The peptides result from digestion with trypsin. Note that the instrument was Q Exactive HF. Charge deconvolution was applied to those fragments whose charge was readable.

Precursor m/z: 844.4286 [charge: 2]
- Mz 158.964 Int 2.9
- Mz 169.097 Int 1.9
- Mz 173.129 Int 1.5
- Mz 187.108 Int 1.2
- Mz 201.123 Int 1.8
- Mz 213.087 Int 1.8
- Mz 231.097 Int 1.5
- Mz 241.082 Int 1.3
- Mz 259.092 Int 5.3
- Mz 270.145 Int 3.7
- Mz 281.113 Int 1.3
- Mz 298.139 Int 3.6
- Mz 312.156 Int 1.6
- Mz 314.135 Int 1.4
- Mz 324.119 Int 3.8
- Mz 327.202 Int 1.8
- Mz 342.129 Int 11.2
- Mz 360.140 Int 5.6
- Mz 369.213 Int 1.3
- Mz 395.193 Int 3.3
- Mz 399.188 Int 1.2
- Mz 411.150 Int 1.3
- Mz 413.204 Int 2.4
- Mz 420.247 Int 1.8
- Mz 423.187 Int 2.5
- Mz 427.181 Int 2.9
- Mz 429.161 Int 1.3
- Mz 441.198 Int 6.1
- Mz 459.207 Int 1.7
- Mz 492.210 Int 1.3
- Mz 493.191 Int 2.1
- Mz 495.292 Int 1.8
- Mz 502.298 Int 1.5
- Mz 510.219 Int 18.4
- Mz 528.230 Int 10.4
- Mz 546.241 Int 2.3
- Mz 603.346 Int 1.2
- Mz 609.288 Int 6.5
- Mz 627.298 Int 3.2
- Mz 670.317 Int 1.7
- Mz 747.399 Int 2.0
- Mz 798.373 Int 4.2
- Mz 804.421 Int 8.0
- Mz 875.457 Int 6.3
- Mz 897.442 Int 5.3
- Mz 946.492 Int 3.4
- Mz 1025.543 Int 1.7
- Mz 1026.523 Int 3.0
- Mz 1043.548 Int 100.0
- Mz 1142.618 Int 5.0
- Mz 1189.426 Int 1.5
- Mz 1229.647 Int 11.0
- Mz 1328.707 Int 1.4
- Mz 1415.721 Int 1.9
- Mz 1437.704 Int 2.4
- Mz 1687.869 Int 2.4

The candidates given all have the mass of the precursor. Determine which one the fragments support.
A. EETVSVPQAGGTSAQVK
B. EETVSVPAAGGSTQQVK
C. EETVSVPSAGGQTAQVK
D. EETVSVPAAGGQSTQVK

B. Matching b and y ions: 10 for A, 14 for B, 9 for C and 12 for D.

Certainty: 99%
Marked peaks: int(PA) = 169.097; int(TV-CO) = 173.129; int(VS) = 187.108; int(TV) = 201.123; a(2) = 231.097; b(2)-H2O = 241.082; b(2) = 259.092; b(3)-H2O = 342.129; b(3) = 360.140; b(4)-H2O = 441.198; b(4) = 459.207; y(4) = 502.298; b(5)-H2O = 528.230; b(5) = 546.241; y(5) = 603.346; b(6)-H2O = 627.298; y(7) = 747.399; y(8) = 804.421; y(9) = 875.457; y(10) = 946.492; y(11)-H2O = 1025.543; y(11)-NH3 = 1026.523; y(11) = 1043.548; y(12) = 1142.618; y(13) = 1229.647; y(14) = 1328.707